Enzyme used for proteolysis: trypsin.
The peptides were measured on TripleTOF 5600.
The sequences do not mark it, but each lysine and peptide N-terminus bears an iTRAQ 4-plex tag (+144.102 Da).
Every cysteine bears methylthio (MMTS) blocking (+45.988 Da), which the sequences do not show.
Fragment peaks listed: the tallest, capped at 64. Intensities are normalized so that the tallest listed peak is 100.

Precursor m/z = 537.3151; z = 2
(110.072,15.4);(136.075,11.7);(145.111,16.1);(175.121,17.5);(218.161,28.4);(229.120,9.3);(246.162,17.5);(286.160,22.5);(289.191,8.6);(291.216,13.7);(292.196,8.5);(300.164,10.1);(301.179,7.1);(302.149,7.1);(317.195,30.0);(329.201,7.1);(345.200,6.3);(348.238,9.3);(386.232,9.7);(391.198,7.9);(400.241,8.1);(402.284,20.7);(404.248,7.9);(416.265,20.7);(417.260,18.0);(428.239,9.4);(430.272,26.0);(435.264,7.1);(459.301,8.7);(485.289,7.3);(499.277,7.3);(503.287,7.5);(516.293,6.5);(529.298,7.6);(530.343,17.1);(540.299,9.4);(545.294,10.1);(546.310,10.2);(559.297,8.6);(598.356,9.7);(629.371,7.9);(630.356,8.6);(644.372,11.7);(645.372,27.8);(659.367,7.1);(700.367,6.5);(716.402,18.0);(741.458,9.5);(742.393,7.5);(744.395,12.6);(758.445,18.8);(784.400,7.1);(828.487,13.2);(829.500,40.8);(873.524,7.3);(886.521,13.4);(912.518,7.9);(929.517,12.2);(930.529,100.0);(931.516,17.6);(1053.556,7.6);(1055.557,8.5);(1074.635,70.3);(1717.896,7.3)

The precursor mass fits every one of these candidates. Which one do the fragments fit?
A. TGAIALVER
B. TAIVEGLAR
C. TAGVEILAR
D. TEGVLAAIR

B

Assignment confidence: confident, 99%
Identified fragments: 145.111 is cleaved tag | 175.121 is y1 | 218.161 is a1 | 317.195 is b2 | 402.284 is a3 | 416.265 is y4 | 430.272 is b3 | 545.294 is y5 | 644.372 is y6 | 828.487 is b7